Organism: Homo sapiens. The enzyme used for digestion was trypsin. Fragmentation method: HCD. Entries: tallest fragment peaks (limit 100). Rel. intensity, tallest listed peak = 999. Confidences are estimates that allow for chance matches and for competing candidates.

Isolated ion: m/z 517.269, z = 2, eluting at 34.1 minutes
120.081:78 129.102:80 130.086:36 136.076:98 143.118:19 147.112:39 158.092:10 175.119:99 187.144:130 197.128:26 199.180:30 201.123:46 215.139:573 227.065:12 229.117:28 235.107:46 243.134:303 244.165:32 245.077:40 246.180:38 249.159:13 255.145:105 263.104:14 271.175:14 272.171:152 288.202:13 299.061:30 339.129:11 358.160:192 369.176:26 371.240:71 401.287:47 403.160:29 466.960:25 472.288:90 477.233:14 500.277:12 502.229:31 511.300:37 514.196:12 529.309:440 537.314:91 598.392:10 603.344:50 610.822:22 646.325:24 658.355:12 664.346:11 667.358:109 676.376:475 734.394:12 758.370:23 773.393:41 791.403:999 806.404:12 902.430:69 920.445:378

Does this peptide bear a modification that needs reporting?
Nope.

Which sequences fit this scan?
IEDFGTVPR (confidence 99%)

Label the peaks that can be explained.
y7+ (791.403), a2+ (215.139), y6+ (676.376), y5+ (529.309), y8+ (920.445), b2+ (243.134), b3+ (358.160), y2+ (272.171), y2-NH3+ (255.145), y1+ (175.119), y4+ (472.288), Imm-F (120.081), y3+ (371.240), y8-H2O+ (902.430), int(DF-CO) (235.107), int(TV) (201.123), y7-H2O+ (773.393), int(ED) (245.077), y5-H2O+ (511.300), int(VP) (197.128), int(DF) (263.104), int(ED-H2O) (227.065), y1-NH3+ (158.092)

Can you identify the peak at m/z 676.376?
m/z 676.376 is y6+: the last 6 residues (FGTVPR), charge 1+.

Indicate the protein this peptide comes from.
Cell growth regulator with RING finger domain protein 1 (CGRRF1, Q99675), residues 160 to 168.

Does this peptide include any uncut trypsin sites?
No site was missed.

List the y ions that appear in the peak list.
y1, y2, y3, y4, y5, y6, y7 and y8.